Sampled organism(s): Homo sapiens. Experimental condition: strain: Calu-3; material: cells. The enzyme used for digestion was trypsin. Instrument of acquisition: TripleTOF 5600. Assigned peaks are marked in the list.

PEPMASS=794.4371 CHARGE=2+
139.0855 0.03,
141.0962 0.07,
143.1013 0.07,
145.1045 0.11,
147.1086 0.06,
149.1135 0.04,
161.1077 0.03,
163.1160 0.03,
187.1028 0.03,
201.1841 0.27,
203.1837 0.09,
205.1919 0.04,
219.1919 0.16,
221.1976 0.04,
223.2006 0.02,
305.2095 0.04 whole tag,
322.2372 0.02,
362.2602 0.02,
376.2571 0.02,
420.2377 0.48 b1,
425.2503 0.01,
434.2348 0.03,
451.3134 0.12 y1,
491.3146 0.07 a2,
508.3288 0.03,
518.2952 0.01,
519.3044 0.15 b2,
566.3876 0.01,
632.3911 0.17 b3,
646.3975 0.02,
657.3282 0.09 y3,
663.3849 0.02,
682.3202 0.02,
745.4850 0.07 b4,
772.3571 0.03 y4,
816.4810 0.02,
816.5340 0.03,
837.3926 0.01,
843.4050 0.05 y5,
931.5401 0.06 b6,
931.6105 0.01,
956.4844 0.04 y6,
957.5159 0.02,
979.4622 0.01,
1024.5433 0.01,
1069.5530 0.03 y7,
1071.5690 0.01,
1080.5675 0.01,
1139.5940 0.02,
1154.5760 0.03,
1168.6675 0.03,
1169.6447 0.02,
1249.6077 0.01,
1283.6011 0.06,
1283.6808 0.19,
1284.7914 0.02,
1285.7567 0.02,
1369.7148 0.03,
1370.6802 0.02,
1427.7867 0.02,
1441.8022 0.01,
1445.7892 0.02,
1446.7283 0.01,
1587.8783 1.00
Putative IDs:
1) (itraq8)-DVIIADC(mmts)GK(itraq8), firm
Elemental formula: C54[13C]14H118N16[15N]2O20S2
Precursor error: -1.6 ppm
Explained intensity: 32%
Source protein: Peptidyl-prolyl cis-trans isomerase B (PPIB, P23284)
Organism: Homo sapiens
Precursor neutral mass: 1586.860 Da
Order taken from the database: C7-G8